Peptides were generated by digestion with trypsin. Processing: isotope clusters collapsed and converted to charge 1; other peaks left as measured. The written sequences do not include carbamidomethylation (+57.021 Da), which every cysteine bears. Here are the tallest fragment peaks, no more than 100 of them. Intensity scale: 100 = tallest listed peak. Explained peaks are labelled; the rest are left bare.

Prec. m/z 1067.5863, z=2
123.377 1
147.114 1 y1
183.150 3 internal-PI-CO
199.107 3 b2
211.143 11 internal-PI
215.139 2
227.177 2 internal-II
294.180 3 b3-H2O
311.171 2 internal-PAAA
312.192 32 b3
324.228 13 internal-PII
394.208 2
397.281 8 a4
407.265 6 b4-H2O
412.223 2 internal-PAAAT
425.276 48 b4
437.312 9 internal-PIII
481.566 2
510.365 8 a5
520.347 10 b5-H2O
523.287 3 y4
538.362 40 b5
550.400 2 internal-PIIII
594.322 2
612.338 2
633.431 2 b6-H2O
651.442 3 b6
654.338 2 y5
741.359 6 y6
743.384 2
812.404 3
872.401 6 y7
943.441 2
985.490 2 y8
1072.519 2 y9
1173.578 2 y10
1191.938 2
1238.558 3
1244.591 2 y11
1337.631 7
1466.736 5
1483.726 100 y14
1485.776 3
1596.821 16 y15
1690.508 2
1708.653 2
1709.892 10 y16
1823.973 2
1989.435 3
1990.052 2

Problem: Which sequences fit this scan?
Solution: TPIIIIPAAATSLMSMYNVK
Assignment confidence: almost certain

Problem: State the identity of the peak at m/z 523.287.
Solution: m/z 523.287 corresponds to y4, i.e. the last 4 residues (YNVK), charge 1+.

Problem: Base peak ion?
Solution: For m/z 1483.726, the assignment is y14: the last 14 residues (PAAATSLMSMYNVK), charge 1+.

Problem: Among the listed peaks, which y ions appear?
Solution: y1, y4, y5, y6, y7, y8, y9, y10, y11, y14, y15 and y16.

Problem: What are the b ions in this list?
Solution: b2, b3, b4, b5 and b6.